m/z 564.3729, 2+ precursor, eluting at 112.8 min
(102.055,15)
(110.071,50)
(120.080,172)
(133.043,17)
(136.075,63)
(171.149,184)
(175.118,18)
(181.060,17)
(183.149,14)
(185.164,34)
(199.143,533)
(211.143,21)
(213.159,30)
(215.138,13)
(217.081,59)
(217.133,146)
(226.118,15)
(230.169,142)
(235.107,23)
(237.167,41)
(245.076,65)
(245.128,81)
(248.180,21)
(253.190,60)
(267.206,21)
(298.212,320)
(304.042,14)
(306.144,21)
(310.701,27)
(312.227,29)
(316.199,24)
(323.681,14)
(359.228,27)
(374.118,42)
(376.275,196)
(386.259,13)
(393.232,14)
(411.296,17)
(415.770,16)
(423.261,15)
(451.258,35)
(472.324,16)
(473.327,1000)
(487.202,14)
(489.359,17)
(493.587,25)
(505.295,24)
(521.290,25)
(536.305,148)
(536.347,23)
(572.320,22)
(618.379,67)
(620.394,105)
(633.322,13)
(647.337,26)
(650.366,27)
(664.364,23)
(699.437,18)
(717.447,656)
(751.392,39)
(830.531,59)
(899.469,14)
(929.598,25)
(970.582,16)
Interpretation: VVVLPFPK(+229.16)
Reliability: 99%
Modifications: a TMT 6/10/11-plex tag on K8
Chemical formula: C54[13C]4H95N10[15N]O11
Calculated monoisotopic mass: 1126.7317 Da
Precursor mass error: -0.4 ppm
Intensity explained: 75%
Protein: Cystatin fetuin-B-type domain-containing protein (FETUB, A0ABI7ZI23)
Residues: 394-401
Assigned peaks:
y1 376.275
y2 473.327
y3 620.394
y4 717.447
y4++ 359.228
y5 830.531
y5++ 415.770
y6 929.598
b2 199.143
b3 298.212
b4 411.296
y4-H2O 699.437
a2 171.149
LP-CO internal 183.149
VL-CO internal 185.164
LP internal 211.143
VL internal 213.159
PF-CO internal 217.133
PF internal 245.128
VVL internal 312.227
imm. F 120.080
intact tag 230.169

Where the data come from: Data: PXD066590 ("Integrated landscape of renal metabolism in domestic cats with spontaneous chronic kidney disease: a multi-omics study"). This one is from Felis catus. The sample: material: kidney cortex. Digestion: trypsin. Acquisition was done on Orbitrap Fusion Lumos.